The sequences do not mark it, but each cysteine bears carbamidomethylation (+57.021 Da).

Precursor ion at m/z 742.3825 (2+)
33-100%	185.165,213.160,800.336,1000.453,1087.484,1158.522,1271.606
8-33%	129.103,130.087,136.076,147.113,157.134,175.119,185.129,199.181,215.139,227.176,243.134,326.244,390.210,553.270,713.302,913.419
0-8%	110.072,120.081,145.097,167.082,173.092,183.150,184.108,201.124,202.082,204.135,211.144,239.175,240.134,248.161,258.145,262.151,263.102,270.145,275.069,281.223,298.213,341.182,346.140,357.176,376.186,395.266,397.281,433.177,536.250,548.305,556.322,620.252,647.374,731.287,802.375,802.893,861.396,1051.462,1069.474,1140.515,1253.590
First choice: VLLASSLSCYGASR
Est. probability: 0.99
Lower-ranked matches: none found
Modifications: only the fixed ones
Elemental formula: C63H106N18O21S
Calculated mass: 1482.7501 Da
Precursor mass error: +0.3 ppm
Explained intensity: 75%
Backbone bonds with an ion: 11 of 13
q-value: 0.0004
Residues the ladder does not order: V1-L2, G11-A12
Identified fragments: Imm-Y = 136.08, int. LA-CO = 157.13, y1 = 175.12, int. LA = 185.13, a2 = 185.17, int. LL-CO = 199.18, int. SL = 201.12, b2 = 213.16, int. LL = 227.18, y2 = 262.15, int. LLA = 298.21, b3 = 326.24, y4 = 390.21, b4 = 397.28, y5-NH3 = 536.25, y5 = 553.27, y6 = 713.30, y7 = 800.34, y8 = 913.42, y9 = 1000.45, y10-H2O = 1069.47, y10 = 1087.48, y11-H2O = 1140.52, y11 = 1158.52, y12-H2O = 1253.59, y12 = 1271.61

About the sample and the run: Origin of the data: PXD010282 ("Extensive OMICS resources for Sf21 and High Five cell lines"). The study covers Spodoptera frugiperda and Trichoplusia ni. Sample details: strain: Sf21; material: cells; extract: tryptic peptides, high pH reversed-phase prefractionated; method: MaxQuant Andromeda peak list, HCD FTMS. Digested with trypsin. Fragments with a clear isotope pattern were recalculated as singly charged ions.